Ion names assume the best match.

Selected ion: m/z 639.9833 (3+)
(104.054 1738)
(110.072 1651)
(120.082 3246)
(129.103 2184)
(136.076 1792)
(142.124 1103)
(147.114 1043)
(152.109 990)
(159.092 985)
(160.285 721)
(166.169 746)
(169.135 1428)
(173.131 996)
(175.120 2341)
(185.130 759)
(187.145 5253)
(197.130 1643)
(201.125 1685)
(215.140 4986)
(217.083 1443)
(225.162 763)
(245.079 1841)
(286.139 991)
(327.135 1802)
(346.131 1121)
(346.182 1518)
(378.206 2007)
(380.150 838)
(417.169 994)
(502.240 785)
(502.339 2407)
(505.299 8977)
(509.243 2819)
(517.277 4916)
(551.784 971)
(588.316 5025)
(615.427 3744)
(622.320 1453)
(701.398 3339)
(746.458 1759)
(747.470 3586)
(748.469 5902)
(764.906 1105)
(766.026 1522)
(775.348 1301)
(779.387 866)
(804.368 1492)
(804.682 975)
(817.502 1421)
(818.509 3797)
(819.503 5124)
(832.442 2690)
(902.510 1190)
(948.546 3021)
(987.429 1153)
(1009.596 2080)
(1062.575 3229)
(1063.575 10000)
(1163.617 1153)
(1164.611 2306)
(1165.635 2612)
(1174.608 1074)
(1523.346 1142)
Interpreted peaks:
mz,ion
175.120,y1 +R
517.277,y5
588.316,y6 +A
701.398,y7 +L
832.442,y8 +M
286.139,b3 +ADV
987.429,b10
104.054,immonium M
Putative peptide: ADVESGEIDAVMLAGTSPR (prob. 90%)
Molecular formula: C79H132N22O31S
Calculated mass: 1916.9150 Da
Matched intensity: 15%
Source protein: Heterodisulfide reductase subunit A (C3Y92_17695, A0A4P6HU23)
Observed mass: 1916.928 Da

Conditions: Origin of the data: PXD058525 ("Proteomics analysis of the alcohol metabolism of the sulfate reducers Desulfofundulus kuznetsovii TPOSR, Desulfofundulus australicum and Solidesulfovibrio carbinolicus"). Cleaved with trypsin. Instrument and fragmentation method: Orbitrap Exploris 480, HCD.